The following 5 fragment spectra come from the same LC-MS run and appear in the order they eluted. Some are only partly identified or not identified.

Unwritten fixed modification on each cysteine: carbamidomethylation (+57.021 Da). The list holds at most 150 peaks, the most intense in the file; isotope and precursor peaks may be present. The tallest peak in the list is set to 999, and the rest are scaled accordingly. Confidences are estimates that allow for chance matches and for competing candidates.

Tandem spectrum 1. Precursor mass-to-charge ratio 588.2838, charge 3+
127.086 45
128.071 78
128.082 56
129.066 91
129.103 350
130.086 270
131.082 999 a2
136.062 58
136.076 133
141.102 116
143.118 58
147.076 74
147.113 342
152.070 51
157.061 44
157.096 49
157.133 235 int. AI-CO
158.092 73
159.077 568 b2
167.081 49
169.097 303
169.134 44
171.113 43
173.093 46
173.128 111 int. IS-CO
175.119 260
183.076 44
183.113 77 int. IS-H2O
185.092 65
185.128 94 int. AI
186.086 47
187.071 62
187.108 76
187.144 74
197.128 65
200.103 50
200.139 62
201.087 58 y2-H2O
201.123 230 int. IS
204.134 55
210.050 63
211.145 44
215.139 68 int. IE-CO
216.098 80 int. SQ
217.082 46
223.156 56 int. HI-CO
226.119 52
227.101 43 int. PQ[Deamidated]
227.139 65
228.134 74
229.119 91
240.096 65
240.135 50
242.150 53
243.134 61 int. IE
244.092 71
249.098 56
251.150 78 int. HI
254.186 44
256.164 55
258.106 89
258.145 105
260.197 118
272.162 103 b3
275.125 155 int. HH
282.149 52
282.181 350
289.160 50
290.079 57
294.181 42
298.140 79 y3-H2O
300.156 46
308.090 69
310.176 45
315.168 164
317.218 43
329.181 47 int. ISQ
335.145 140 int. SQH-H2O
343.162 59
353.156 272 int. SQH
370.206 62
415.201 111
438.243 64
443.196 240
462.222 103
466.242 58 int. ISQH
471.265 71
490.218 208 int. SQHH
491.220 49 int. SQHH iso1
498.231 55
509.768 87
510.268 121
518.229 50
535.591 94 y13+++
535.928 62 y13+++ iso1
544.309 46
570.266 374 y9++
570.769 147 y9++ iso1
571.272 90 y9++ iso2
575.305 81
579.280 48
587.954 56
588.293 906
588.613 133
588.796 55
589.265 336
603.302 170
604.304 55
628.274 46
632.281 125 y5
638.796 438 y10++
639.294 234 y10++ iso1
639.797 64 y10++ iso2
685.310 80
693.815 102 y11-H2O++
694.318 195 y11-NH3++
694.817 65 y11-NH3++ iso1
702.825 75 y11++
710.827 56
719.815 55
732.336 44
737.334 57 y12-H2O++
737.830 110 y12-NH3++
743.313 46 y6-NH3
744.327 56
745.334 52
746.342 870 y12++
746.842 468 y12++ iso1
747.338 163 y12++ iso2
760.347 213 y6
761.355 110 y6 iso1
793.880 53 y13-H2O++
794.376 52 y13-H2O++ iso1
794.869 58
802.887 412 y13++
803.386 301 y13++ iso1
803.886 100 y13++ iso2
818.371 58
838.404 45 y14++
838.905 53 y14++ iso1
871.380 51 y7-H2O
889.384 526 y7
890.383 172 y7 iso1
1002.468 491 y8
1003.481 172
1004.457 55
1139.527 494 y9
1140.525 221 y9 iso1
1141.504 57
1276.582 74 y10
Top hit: SAISQHHIEQCRPQ[Deamidated]A
Confidence: low, 60%
Other candidates: SAISQHHIEQ[Deamidated]CRPQA - very low, 30%
Same sequence; the site is what is uncertain.

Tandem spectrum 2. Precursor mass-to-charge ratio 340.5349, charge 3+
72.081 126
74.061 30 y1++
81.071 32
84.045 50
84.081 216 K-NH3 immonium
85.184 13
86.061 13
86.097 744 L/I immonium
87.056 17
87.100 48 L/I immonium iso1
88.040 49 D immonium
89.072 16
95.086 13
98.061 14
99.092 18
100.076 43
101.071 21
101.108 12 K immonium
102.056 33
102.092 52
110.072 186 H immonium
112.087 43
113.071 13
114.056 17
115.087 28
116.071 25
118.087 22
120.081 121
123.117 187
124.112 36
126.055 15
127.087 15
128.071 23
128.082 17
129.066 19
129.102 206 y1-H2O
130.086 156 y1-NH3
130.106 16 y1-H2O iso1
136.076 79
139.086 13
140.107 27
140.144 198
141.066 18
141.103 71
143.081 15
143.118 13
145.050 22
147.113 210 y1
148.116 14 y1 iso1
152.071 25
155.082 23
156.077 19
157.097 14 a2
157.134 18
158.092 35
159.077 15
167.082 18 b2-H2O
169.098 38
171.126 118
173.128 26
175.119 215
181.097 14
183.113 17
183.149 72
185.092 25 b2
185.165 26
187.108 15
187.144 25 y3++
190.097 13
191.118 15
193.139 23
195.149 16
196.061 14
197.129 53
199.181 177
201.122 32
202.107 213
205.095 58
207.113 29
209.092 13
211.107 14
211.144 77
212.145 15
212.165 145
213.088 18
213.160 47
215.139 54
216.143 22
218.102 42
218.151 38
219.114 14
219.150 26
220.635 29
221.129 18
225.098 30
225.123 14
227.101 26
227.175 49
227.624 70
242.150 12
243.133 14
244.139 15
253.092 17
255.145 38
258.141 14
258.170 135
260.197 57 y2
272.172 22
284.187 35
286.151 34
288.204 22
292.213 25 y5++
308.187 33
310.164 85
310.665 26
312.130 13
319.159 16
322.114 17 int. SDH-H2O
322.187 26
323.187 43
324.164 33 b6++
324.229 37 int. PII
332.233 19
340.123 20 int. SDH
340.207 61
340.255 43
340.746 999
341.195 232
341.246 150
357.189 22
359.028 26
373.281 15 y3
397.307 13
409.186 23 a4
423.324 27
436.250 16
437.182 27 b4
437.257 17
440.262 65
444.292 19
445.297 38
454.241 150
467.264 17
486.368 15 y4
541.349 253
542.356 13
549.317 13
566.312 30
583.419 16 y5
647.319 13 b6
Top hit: PSDHPIIIK
Confidence: very low, 30%
Other candidates: something unlisted - moderate, 70%

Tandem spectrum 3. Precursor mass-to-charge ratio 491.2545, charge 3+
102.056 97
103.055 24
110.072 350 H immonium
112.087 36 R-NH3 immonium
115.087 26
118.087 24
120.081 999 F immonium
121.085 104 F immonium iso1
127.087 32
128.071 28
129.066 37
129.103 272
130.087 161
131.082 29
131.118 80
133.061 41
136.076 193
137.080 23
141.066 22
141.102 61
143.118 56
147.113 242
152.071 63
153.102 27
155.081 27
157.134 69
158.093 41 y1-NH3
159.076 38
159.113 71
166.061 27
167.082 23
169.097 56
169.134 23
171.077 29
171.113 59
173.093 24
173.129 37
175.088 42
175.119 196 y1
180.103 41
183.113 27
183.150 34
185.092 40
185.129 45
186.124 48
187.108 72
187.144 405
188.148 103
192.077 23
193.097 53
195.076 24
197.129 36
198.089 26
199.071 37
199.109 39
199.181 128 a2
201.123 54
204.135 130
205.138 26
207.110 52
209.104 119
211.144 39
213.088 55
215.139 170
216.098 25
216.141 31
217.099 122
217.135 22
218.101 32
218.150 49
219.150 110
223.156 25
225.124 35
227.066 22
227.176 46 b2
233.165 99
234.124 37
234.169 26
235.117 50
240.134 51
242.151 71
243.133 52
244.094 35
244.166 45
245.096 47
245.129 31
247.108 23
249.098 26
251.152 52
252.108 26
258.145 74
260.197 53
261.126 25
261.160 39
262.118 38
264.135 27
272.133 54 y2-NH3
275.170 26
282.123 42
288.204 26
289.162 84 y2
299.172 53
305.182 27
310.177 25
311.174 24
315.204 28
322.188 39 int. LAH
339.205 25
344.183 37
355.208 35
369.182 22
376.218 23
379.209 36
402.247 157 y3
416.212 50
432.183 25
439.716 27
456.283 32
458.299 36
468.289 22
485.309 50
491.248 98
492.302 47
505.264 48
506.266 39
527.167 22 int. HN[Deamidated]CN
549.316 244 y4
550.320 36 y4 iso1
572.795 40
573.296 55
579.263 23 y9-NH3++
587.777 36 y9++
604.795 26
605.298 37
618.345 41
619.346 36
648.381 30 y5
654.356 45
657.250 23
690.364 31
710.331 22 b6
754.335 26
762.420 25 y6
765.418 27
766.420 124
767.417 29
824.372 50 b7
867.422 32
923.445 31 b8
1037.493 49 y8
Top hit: ILAHN[Deamidated]CNVFINR
Confidence: low, 50%
Other candidates: ILAHNCN[Deamidated]VFINR - low, 50%
Same sequence; the site is what is uncertain.

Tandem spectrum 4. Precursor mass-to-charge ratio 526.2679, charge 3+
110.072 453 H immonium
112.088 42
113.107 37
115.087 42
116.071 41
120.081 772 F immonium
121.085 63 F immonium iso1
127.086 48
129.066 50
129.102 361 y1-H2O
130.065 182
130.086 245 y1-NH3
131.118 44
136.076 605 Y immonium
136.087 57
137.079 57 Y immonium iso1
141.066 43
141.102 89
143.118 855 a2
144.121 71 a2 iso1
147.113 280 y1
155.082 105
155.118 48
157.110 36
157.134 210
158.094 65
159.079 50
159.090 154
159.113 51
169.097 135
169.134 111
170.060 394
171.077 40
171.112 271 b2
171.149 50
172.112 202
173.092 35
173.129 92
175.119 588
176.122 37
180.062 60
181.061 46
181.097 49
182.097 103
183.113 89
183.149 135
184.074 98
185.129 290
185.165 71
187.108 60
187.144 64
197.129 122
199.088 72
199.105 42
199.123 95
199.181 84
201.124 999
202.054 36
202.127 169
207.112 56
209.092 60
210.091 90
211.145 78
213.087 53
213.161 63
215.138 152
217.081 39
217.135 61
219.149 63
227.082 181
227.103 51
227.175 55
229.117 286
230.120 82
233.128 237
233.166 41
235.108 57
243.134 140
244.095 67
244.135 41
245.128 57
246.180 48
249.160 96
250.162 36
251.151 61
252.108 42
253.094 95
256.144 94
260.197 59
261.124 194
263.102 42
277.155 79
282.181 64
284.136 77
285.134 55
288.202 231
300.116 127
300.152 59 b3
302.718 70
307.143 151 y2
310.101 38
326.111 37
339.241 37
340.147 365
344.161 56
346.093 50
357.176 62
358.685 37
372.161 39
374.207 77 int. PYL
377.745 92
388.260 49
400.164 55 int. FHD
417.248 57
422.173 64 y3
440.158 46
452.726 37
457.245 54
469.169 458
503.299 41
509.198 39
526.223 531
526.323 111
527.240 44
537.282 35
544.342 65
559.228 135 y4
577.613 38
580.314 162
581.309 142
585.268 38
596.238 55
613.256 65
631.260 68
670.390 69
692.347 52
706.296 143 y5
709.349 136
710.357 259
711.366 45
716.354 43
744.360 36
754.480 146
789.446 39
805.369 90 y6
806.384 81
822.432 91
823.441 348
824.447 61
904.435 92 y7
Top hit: GIEPYLVVFHDCK
Confidence: very high, 98%
Molecular formula: C73H109N17O20S
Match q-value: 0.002
Residues the ladder does not order: G1-I2, P4-L6

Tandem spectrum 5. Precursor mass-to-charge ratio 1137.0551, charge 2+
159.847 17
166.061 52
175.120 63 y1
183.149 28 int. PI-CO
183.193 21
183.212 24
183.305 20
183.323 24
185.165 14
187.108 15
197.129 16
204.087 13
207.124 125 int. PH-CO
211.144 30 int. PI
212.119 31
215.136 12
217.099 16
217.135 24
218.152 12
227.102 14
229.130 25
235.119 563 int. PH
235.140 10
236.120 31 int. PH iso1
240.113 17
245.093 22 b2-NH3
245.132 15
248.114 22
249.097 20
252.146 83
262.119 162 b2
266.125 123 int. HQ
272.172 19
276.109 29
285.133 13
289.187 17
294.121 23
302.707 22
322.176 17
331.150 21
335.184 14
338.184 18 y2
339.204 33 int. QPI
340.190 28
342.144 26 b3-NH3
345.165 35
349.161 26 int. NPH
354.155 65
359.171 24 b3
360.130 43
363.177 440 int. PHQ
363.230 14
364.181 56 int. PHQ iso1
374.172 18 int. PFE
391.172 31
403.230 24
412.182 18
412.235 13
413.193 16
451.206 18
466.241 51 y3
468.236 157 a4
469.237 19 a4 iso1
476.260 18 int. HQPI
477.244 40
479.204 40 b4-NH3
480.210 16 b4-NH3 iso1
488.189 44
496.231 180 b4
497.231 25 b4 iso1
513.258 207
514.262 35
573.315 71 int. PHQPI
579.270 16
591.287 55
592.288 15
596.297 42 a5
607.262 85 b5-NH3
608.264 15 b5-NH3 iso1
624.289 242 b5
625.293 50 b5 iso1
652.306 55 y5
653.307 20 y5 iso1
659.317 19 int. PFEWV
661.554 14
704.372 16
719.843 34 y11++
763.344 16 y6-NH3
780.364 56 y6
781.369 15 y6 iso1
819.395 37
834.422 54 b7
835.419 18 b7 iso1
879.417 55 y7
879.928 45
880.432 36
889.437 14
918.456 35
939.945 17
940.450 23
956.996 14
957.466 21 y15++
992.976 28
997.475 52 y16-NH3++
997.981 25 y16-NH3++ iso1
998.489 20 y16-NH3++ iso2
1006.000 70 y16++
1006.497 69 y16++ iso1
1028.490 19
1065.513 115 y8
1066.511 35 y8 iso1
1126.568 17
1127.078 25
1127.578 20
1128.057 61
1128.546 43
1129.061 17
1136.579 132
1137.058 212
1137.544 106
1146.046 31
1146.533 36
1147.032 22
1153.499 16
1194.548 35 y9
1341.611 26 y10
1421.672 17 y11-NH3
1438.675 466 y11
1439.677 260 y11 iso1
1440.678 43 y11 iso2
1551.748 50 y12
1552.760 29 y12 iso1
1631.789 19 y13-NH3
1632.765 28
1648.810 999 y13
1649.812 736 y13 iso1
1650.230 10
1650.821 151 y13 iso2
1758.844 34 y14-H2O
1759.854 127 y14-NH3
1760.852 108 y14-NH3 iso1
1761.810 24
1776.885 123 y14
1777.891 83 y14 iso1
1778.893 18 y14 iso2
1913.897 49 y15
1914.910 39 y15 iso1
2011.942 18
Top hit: FNPHQPIPFEWVQGEQYR as its M+1 isotope
Confidence: very high, 99%
Molecular formula: C107H146N28O28
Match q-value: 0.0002
Residues the ladder does not order: F1-N2, G14-E15

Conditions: Species in the dataset: Caenorhabditis elegans and Homo sapiens. The protease used was trypsin. How were the spectra acquired? On Q Exactive HF, using HCD.